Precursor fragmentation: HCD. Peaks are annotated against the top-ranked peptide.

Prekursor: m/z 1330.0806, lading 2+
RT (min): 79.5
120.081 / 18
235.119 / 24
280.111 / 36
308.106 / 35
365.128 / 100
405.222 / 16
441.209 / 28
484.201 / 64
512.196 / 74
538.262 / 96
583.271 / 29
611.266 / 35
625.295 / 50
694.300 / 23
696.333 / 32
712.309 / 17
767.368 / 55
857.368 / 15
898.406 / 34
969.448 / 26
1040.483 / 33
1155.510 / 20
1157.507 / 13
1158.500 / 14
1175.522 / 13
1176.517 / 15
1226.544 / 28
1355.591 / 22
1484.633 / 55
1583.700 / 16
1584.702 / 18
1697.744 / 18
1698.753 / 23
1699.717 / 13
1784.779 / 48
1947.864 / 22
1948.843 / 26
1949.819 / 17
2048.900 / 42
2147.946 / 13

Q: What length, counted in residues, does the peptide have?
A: A total of 25 residues.

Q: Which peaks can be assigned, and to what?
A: 441.209 (y(4)); 538.262 (y(5)); 625.295 (y(6)); 696.333 (y(7)); 767.368 (y(8)); 898.406 (y(9)); 969.448 (y(10)); 1040.483 (y(11)); 1155.510 (y(12)); 1226.544 (y(13)); 1355.591 (y(14)); 1484.633 (y(15)); 1583.700 (y(16)); 1697.744 (y(17)); 1784.779 (y(18)); 2048.900 (y(20)); 2147.946 (y(21)); 1176.517 (y(23)++); 308.106 (b(2)); 365.128 (b(3)); 512.196 (b(4)); 611.266 (b(5)); 712.309 (b(6)); 1175.522 (b(10)); 694.300 (b(6)-H2O); 857.368 (b(7)-H2O); 1157.507 (b(10)-H2O); 1158.500 (b(10)-NH3); 280.111 (a(2)); 484.201 (a(4)); 583.271 (a(5)); 235.119 (PH internal); 405.222 (PHAV internal); 120.081 (imm F); 1584.702 (y(16) isotope); 1698.753 (y(17) isotope)

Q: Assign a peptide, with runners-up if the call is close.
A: C[Carbamidomethyl]FGFVTYSNVEEADAAMAASPHAVD - very strong, 99%

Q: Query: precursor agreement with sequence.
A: The error is +3.8 ppm relative to the theoretical m/z of 1330.0756.

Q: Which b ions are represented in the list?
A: b2, b3, b4, b5, b6 and b10.